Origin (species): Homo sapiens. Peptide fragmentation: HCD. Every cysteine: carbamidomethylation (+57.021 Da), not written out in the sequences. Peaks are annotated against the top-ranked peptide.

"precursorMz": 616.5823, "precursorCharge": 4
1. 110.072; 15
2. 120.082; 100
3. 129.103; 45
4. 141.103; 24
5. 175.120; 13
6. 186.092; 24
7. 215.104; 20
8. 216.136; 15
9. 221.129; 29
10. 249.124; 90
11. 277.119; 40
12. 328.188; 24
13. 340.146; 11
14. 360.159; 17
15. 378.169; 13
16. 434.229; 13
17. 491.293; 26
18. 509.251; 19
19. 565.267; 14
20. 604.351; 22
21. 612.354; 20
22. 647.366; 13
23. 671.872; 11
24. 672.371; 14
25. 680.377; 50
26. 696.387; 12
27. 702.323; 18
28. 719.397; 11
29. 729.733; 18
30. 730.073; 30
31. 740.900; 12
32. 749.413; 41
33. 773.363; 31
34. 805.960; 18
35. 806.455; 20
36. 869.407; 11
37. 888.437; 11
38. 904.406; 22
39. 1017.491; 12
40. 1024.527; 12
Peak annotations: 175.120: y1+; 491.293: y8++; 612.354: y10++; 749.413: y12++; 805.960: y13++; 729.733: y18+++; 277.119: b2+; 378.169: b3+; 671.872: y11-H2O++; 672.371: y11-NH3++; 740.900: y12-NH3++; 360.159: b3-H2O+; 249.124: a2+; 110.072: immonium H; 120.082: immonium F; 730.073: y18+++ isotope; 806.455: y13++ isotope
Possible identities: {"FETFEAKIHHLETRPAQRPR": "90%"}
Intensity explained: 52% | Bonds covered: 7 of 19 | Protein: Tyrosine 3-monooxygenase (TH, P07101) | Observed mass: 2462.300 Da | Order not shown by the fragments: F1-E2, F4-K7, L11-E12, T13-P19